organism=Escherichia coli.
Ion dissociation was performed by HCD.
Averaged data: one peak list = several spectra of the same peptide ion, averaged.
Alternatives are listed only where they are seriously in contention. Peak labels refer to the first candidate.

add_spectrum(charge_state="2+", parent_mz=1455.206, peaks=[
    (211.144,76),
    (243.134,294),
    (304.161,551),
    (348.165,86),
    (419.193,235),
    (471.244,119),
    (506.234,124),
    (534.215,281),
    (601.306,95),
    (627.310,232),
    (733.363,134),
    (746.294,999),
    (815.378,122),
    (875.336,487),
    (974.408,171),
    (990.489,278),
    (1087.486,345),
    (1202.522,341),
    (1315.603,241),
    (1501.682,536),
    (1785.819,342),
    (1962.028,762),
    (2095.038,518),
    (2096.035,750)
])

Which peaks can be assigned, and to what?
m/z 304.161: y(2)
m/z 419.193: y(3)
m/z 534.215: y(4)
m/z 746.294: y(6)
m/z 875.336: y(7)
m/z 974.408: y(8)
m/z 1087.486: y(9)
m/z 1202.522: y(10)
m/z 1315.603: y(11)
m/z 1501.682: y(12)
m/z 1785.819: y(15)
m/z 2095.038: y(18)
m/z 243.134: b(2)
m/z 471.244: b(4)
m/z 815.378: b(7)
m/z 990.489: y(17)-H2O^2
m/z 211.144: int(PL)
m/z 2096.035: y(18) iso1

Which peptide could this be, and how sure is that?
LEVEESQPLVNAVWIDLVEPDDDER
Probability: 99%

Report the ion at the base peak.
m/z: 746.294 | Ion: y(6) | Description: the last 6 residues (PDDDER), charge 1+

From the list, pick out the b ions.
b2, b4 and b7.

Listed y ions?
y2, y3, y4, y6, y7, y8, y9, y10, y11, y12, y15 and y18.